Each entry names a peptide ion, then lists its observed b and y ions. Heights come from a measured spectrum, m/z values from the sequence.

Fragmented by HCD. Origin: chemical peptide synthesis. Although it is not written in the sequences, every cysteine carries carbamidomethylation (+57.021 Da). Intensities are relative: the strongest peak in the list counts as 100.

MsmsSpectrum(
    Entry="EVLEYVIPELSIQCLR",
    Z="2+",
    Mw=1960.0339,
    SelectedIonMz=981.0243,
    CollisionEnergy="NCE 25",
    peakList=[(229.118,3,"b2"),(342.202,4,"b3"),(448.234,2,"y3"),(471.245,8,"b4"),(558.298,1,"y9²⁺"),(576.292,2,"y4"),(614.840,1,"y10²⁺"),(634.308,14,"b5"),(689.376,2,"y5"),(733.377,33,"b6"),(776.408,5,"y6"),(846.461,18,"b7"),(889.492,2,"y7"),(1018.535,1,"y8"),(1115.588,100,"y9"),(1228.672,22,"y10"),(1327.740,8,"y11"),(1490.804,4,"y12")]
)

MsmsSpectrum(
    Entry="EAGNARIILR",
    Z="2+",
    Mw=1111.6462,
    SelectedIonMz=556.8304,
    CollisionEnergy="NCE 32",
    peakList=[(175.119,83,"y1"),(201.087,8,"b2"),(258.108,2,"b3"),(288.203,14,"y2"),(335.740,2,"y5²⁺"),(356.690,1,"b7²⁺"),(371.258,6,"y6²⁺"),(372.151,2,"b4"),(401.287,16,"y3"),(413.233,1,"b8²⁺"),(428.280,2,"y7²⁺"),(443.188,1,"b5"),(456.791,7,"y8²⁺"),(492.309,100,"y9²⁺"),(514.371,24,"y4"),(599.290,7,"b6"),(712.374,5,"b7"),(825.458,15,"b8"),(938.542,35,"b9")]
)

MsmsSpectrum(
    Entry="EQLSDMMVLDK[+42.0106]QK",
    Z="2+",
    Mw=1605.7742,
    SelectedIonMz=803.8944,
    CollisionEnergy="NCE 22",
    peakList=[(147.113,12,"y1"),(258.108,48,"b2"),(275.171,11,"y2"),(371.193,21,"b3"),(445.277,21,"y3"),(458.225,7,"b4"),(517.772,1,"y8²⁺"),(560.304,70,"y4"),(573.251,9,"b5"),(618.802,4,"y10²⁺"),(673.388,100,"y5"),(675.344,21,"y11²⁺"),(704.292,12,"b6"),(739.373,4,"y12²⁺"),(772.456,73,"y6"),(835.332,15,"b7"),(903.497,69,"y7"),(934.401,19,"b8"),(1034.537,36,"y8"),(1047.485,12,"b9"),(1149.564,43,"y9"),(1162.512,5,"b10"),(1236.596,82,"y10"),(1332.617,4,"b11"),(1349.680,51,"y11"),(1460.676,4,"b12")]
)

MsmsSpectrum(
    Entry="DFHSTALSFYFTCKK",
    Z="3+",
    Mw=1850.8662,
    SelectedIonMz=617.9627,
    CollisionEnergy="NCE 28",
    peakList=[(147.113,17,"y1"),(263.103,4,"b2"),(275.208,6,"y2"),(342.181,13,"y5²⁺"),(400.162,21,"b3"),(423.713,32,"y6²⁺"),(430.201,7,"b8²⁺"),(435.238,12,"y3"),(487.194,8,"b4"),(497.247,21,"y7²⁺"),(503.735,4,"b9²⁺"),(536.286,45,"y4"),(540.763,26,"y8²⁺"),(588.241,4,"b5"),(597.305,14,"y9²⁺"),(632.823,5,"y10²⁺"),(659.278,34,"b6"),(683.354,100,"y5"),(726.863,52,"y12²⁺"),(772.362,30,"b7"),(795.393,35,"y13²⁺"),(846.418,79,"y6"),(859.394,42,"b8"),(868.927,8,"y14²⁺"),(993.486,26,"y7"),(1006.463,12,"b9"),(1080.518,23,"y8"),(1169.526,6,"b10"),(1193.602,5,"y9")]
)

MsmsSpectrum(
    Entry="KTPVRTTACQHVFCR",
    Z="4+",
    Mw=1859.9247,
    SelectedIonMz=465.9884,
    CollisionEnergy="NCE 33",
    peakList=[(175.119,15,"y1"),(230.150,4,"b2"),(335.150,5,"y2"),(359.676,17,"y5²⁺"),(423.706,1,"y6²⁺"),(427.556,1,"b11³⁺"),(460.579,2,"b12³⁺"),(482.218,46,"y3"),(508.271,2,"b9²⁺"),(512.250,18,"y12³⁺"),(544.601,100,"y13³⁺"),(578.284,60,"y14³⁺"),(581.286,38,"y4"),(589.763,1,"y9²⁺"),(640.287,2,"y10²⁺"),(718.345,15,"y5"),(767.872,2,"y12²⁺"),(846.404,2,"y6")]
)

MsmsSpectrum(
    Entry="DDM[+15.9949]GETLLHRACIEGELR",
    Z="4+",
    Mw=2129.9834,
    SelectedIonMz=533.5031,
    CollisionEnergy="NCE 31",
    peakList=[(175.119,10,"y1"),(231.061,17,"b2"),(288.203,41,"y2"),(378.097,9,"b3"),(414.212,12,"y10³⁺"),(451.907,9,"y11³⁺"),(474.267,39,"y4"),(489.601,3,"y12³⁺"),(523.284,16,"y13³⁺"),(552.285,25,"y9²⁺"),(566.298,12,"y14³⁺"),(585.305,83,"y15³⁺"),(603.310,24,"y5"),(620.814,100,"y10²⁺"),(634.317,30,"y16³⁺"),(672.659,6,"y17³⁺"),(677.356,88,"y11²⁺"),(716.394,6,"y6"),(733.898,32,"y12²⁺"),(784.422,38,"y13²⁺"),(848.944,10,"y14²⁺"),(876.424,3,"y7"),(877.454,11,"y15²⁺"),(947.461,3,"y8")]
)

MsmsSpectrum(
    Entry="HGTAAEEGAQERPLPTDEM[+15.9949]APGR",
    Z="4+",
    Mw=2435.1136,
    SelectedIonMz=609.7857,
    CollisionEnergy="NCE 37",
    peakList=[(165.100,13,"y3²⁺"),(175.119,21,"y1"),(195.088,64,"b2"),(200.619,1,"y4²⁺"),(219.608,2,"b5²⁺"),(232.140,11,"y2"),(274.136,5,"y5²⁺"),(284.130,6,"b6²⁺"),(296.135,24,"b3"),(329.193,100,"y3"),(338.658,1,"y6²⁺"),(348.651,10,"b7²⁺"),(367.172,30,"b4"),(377.162,7,"b8²⁺"),(400.230,84,"y4"),(412.680,2,"b9²⁺"),(438.210,65,"b5"),(495.221,8,"y9²⁺"),(541.231,2,"b11²⁺"),(547.266,37,"y5"),(567.252,67,"b6"),(619.281,27,"b12²⁺"),(667.808,10,"b13²⁺"),(676.308,19,"y6"),(696.295,14,"b7"),(724.350,63,"b14²⁺"),(742.862,6,"y13²⁺"),(753.316,30,"b8"),(791.335,20,"y7"),(806.891,9,"y14²⁺"),(823.400,6,"b16²⁺"),(824.353,9,"b9"),(842.410,4,"y15²⁺"),(870.920,11,"y16²⁺"),(880.914,20,"b17²⁺"),(892.383,10,"y8"),(935.442,2,"y17²⁺"),(945.435,11,"b18²⁺"),(952.412,2,"b10"),(989.436,5,"y9"),(1081.454,3,"b11"),(1199.573,1,"y11"),(1237.556,2,"b12")]
)

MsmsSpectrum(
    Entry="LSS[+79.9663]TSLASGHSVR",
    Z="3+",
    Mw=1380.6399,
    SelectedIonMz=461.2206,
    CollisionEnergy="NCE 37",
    peakList=[(175.119,20,"y1"),(201.123,8,"b2"),(249.643,8,"y4²⁺"),(274.187,5,"y2"),(278.154,4,"y5²⁺"),(321.670,12,"y6²⁺"),(357.188,11,"y7²⁺"),(361.219,19,"y3"),(413.730,5,"y8²⁺"),(457.246,3,"y9²⁺"),(498.278,13,"y4"),(507.770,1,"y10²⁺"),(555.300,28,"y5"),(642.332,71,"y6"),(713.369,100,"y7"),(826.453,31,"y8"),(913.485,32,"y9"),(1014.533,2,"y10")]
)